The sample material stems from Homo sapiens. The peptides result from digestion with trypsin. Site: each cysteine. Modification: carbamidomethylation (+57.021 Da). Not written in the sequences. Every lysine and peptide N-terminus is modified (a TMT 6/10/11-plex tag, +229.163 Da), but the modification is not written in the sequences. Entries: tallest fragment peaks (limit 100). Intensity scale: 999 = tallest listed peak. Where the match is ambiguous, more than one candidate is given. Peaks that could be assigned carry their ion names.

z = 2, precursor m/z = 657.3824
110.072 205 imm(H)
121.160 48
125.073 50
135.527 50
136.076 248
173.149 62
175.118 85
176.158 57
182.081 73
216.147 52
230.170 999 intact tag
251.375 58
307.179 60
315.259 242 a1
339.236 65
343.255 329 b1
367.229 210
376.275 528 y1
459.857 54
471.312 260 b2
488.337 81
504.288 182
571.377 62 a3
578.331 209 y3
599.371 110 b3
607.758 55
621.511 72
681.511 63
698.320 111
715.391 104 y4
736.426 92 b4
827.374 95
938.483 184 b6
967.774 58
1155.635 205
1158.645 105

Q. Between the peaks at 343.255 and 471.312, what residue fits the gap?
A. Observed difference: 128.057. Matching residue: glutamine (Q). Residue mass: 128.059.

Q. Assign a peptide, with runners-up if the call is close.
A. LQQHSDK
Confidence: 0.90

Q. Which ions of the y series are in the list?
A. y1, y3 and y4.

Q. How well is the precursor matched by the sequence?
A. The calculated value is m/z 657.3825, and the resulting error is -0.2 ppm.

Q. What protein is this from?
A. Dual specificity protein kinase TTK (TTK, P33981), residues 578 to 584.

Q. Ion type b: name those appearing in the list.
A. b1, b2, b3, b4 and b6.